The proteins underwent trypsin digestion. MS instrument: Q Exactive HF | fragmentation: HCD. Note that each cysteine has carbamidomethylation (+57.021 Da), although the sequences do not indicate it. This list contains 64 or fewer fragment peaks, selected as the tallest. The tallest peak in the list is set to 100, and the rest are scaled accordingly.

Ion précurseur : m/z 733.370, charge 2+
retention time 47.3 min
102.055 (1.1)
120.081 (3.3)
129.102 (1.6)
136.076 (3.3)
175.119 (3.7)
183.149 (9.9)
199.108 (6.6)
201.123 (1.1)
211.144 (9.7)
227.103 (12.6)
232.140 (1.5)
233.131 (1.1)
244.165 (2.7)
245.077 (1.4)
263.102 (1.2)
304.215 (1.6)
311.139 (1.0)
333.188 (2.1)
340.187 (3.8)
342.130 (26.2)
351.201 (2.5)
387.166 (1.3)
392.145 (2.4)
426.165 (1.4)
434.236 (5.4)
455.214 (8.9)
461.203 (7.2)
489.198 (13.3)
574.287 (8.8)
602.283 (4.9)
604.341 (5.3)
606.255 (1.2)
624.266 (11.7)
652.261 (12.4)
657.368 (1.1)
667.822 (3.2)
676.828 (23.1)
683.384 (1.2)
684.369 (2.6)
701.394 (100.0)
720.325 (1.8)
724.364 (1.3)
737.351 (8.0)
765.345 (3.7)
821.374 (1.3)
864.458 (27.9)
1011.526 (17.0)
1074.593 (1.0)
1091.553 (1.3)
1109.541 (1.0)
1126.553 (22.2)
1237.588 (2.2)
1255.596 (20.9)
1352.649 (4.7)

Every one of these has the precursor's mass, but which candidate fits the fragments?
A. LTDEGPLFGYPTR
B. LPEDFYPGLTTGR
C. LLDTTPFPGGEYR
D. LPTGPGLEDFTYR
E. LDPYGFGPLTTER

Chosen: B (LPEDFYPGLTTGR).

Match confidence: 99%
Fragment matches: 102.055 is immonium E; 120.081 is immonium F; 136.076 is immonium Y; 175.119 is y1; 183.149 is a2; 199.108 is int. PE-CO; 211.144 is b2; 227.103 is int. PE; 232.140 is y2; 245.077 is int. ED; 263.102 is int. DF; 311.139 is int. FY; 333.188 is y3; 340.187 is b3; 342.130 is int. PED; 351.201 is y7^2; 392.145 is int. EDF; 426.165 is int. DFY; 434.236 is y4; 455.214 is b4; 489.198 is int. PEDF; 574.287 is a5; 602.283 is b5; 604.341 is y6; 652.261 is int. PEDFY; 667.822 is y12-H2O^2; 676.828 is y12^2; 683.384 is y7-H2O; 684.369 is y7-NH3; 701.394 is y7; 724.364 is prec-H2O^2; 737.351 is a6; 765.345 is b6; 864.458 is y8; 1011.526 is y9; 1126.553 is y10; 1237.588 is y11-H2O; 1255.596 is y11; 1352.649 is y12